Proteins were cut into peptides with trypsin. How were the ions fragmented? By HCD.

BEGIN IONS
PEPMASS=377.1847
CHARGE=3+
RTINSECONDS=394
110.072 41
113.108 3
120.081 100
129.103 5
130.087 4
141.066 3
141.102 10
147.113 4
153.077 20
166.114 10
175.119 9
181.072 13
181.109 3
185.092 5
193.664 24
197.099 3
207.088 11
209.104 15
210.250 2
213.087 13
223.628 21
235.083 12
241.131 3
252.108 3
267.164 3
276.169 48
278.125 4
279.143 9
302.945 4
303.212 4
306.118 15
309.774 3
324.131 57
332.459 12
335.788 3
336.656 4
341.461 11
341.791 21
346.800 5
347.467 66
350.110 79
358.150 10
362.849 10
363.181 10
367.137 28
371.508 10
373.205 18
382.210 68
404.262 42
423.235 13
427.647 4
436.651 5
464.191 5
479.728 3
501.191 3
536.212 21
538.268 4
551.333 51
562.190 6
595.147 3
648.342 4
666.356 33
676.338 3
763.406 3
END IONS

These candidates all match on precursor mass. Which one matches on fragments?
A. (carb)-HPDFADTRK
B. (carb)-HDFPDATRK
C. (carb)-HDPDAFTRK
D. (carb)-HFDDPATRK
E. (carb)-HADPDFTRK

(carb)-HADPDFTRK, listed as E. How many b and y ions does each candidate match? 5 for A, 4 for B, 6 for C, 4 for D and 12 for E.

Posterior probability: 99%
Annotation:
imm H	110.072
imm F	120.081
y1-H2O	129.103
y1-NH3	130.087
y1	147.113
a1	153.077
b1	181.072
internal DP-CO	185.092
internal DP	213.087
b2	252.108
y4-H2O++	267.164
y4++	276.169
y2	303.212
b3	367.137
p-NH3+++	371.508
y6-H2O++	373.205
y6++	382.210
y3	404.262
b4	464.191
y4	551.333
y5-H2O	648.342
y5	666.356
y6	763.406